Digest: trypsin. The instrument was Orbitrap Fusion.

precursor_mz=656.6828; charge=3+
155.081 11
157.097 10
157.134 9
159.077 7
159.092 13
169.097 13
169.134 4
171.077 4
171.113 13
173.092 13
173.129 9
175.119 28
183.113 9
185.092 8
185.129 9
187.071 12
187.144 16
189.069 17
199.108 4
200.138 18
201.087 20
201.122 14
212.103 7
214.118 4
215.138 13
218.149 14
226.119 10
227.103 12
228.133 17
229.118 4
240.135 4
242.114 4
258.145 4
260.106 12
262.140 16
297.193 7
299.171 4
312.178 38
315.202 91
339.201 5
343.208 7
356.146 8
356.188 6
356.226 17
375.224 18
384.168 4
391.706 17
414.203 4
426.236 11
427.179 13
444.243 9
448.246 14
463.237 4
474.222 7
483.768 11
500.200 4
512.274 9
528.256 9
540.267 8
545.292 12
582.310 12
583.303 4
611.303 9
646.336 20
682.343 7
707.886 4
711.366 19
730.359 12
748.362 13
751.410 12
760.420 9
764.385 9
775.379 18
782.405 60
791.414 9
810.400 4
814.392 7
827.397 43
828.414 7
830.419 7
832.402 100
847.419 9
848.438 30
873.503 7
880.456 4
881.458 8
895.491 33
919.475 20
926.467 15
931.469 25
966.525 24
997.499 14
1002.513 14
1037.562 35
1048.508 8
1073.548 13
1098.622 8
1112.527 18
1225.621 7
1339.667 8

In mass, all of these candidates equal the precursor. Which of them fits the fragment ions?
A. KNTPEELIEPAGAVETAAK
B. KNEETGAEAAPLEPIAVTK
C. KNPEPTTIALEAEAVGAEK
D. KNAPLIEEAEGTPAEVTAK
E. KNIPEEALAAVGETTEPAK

E, peptide KNIPEEALAAVGETTEPAK. Count of matched b and y ions: 2 for A, 0 for B, 1 for C, 8 for D and 20 for E.

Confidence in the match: 99%
Matched peaks: int VG = 157.097 | int AL-CO = 157.134 | int GE-CO = 159.077 | int PA = 169.097 | int AV = 171.113 | int EA-CO = 173.092 | int AL = 185.129 | int GE = 187.071 | int PE-CO = 199.108 | y2-H2O = 200.138 | int EA = 201.087 | y2-NH3 = 201.122 | y2 = 218.149 | b2-NH3 = 226.119 | int PE = 227.103 | int NI = 228.133 | y3-H2O = 297.193 | int AAVG = 299.171 | y3 = 315.202 | b3-NH3 = 339.201 | int PEE = 356.146 | b6 2+ = 356.188 | b3 = 356.226 | b7 2+ = 391.706 | y4-H2O = 426.236 | int PEEA = 427.179 | y4 = 444.243 | b8 2+ = 448.246 | b9 2+ = 483.768 | int PEEAL = 540.267 | y5 = 545.292 | int PEEALA = 611.303 | y6 = 646.336 | b6 = 711.366 | b7-H2O = 764.385 | y7 = 775.379 | b7 = 782.405 | y8-H2O = 814.392 | y8 = 832.402 | b8 = 895.491 | y9 = 931.469 | b9 = 966.525 | y10 = 1002.513 | b10 = 1037.562 | y11 = 1073.548
Looks chimeric with: MGATSALNLDAVGLETDHR, charge 3, m/z 657.66; its peaks: y1 = 175.119 | b2 = 189.069 | b3 = 260.106 | y2 = 312.178 | y7 = 827.397 | y8 = 926.467 | y9 = 997.499 | y10 = 1112.527 | y11 = 1225.621 | y12 = 1339.667